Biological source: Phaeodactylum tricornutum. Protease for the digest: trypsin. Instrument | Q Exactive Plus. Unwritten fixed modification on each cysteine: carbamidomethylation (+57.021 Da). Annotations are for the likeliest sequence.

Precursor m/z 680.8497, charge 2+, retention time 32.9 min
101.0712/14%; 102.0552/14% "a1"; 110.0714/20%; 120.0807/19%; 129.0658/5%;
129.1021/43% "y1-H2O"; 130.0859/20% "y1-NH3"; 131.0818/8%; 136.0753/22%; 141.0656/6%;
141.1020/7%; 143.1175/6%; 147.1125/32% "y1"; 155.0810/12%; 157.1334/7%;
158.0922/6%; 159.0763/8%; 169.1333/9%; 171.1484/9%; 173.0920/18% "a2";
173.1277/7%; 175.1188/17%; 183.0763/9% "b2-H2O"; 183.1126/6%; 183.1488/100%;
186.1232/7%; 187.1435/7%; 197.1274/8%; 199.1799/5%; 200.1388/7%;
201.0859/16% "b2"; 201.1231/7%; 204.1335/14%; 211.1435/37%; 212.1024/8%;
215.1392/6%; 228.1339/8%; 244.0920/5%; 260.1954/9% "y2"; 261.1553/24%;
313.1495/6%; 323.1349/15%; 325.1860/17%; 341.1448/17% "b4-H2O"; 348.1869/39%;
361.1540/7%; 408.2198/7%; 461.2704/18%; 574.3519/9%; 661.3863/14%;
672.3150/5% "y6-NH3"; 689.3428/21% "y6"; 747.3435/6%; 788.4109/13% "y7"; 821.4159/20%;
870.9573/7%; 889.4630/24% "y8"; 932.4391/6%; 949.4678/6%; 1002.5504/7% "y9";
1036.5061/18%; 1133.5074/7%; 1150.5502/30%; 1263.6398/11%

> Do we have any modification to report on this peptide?
Modifications to report: none.

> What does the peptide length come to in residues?
A total of 13 residues.

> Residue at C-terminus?
The residue is lysine (K).

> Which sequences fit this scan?
- EAGTITVGENEIK [99%]

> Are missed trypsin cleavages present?
None.

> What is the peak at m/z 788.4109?
Peak m/z 788.4109 -> y7: the last 7 residues (VGENEIK), charge 1+.